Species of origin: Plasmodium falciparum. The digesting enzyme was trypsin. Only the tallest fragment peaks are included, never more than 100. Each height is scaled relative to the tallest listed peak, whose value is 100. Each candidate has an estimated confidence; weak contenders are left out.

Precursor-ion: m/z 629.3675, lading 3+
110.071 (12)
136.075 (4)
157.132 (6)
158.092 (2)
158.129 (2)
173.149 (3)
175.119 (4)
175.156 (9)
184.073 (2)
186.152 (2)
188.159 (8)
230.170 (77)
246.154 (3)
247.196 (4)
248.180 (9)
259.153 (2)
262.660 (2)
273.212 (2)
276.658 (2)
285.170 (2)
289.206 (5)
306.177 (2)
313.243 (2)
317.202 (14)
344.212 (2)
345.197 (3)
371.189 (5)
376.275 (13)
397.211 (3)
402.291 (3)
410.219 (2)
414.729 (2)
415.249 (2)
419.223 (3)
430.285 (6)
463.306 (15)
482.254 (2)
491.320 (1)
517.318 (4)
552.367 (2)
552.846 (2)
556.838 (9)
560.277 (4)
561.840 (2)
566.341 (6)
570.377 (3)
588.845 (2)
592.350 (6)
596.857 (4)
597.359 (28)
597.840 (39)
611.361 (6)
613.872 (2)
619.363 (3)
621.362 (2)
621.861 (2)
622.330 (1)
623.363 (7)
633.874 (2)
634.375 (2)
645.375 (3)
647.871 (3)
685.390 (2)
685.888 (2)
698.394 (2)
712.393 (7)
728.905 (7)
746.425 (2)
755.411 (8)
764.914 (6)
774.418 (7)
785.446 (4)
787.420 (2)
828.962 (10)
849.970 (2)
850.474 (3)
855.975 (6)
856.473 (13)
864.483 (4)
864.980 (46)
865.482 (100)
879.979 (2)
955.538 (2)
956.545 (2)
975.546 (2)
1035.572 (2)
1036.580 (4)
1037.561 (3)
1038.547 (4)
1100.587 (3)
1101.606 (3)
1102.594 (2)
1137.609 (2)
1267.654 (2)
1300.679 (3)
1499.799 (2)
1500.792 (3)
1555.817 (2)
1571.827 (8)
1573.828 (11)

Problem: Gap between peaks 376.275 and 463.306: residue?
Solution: The distance between the peaks is 87.031, which fits the residue mass of serine (S), 87.032.

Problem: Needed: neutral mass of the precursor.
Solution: A neutral mass of 1885.081 Da follows from (m/z − 1.00728) × 3.

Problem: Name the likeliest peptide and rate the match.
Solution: (tmt)-SLSQEK(tmt)YESK(tmt)
P(correct): 99%
Runners-up: none found

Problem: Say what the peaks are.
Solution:
| m/z | ion |
|---|---|
| 376.275 | y1 |
| 463.306 | y2 |
| 592.350 | y3 |
| 755.411 | y4 |
| 556.838 | y5^2 |
| 621.362 | y6^2 |
| 685.390 | y7^2 |
| 728.905 | y8^2 |
| 785.446 | y9^2 |
| 317.202 | b1 |
| 430.285 | b2 |
| 517.318 | b3 |
| 645.375 | b4 |
| 774.418 | b5 |
| 566.341 | b6^2 |
| 647.871 | b7^2 |
| 712.393 | b8^2 |
| 289.206 | a1 |
| 402.291 | a2 |
| 746.425 | a5 |
| 623.363 | p-H2O^3 |
| 136.075 | immonium Y |
| 230.170 | tag ion |
| 621.861 | y6^2 isotope |
| 685.888 | y7^2 isotope |